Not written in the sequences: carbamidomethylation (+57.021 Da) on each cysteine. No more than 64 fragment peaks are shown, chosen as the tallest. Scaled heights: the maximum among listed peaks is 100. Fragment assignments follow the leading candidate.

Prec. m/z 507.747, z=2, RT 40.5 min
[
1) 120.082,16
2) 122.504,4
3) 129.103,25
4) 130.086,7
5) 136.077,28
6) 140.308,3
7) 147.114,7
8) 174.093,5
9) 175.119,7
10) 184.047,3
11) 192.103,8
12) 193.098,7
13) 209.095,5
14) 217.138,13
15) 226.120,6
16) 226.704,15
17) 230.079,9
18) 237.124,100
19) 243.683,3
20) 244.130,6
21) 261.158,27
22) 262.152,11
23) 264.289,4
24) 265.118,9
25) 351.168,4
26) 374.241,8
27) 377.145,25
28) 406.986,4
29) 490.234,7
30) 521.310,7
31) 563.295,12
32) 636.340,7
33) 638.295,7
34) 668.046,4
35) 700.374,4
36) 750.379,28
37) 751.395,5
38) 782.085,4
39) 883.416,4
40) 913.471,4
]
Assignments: imm(F) (120.082), y1-H2O (129.103), y1-NH3 (130.086), imm(Y) (136.077), y1 (147.114), ND internal (230.079), a2 (237.124), y2-NH3 (244.130), y2 (261.158), b2 (265.118), a3 (351.168), y3 (374.241), NDF internal (377.145), NDFI internal (490.234), y4 (521.310), y5 (636.340), y6 (750.379)
Peptide call: TYNDFINK
Match confidence: 0.99
Lower-ranked matches: none found
PTMs: none
Formula: C46H67N11O15
Monoisotopic mass: 1013.4818 Da
Share of listed intensity explained: 69%
Bonds covered: 6 of 7
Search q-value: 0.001
Neutral mass: 1013.479 Da
Termini: one end was not made by the enzyme
Residues the ladder does not order: T1-Y2

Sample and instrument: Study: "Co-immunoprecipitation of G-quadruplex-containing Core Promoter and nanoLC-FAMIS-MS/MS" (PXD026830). Taxonomy: Homo sapiens. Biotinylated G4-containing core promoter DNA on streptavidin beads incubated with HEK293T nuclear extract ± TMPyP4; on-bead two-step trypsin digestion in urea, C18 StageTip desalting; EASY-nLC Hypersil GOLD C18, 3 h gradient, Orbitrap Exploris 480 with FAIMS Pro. Sample details: strain: HEK293T; material: nuclear extract; extract: pull-down with biotinylated G4-containing core promoter DNA; treatment: vehicle (DMSO). Proteolysis was carried out with trypsin. Recorded with HCD fragmentation (instrument: Orbitrap Exploris 480).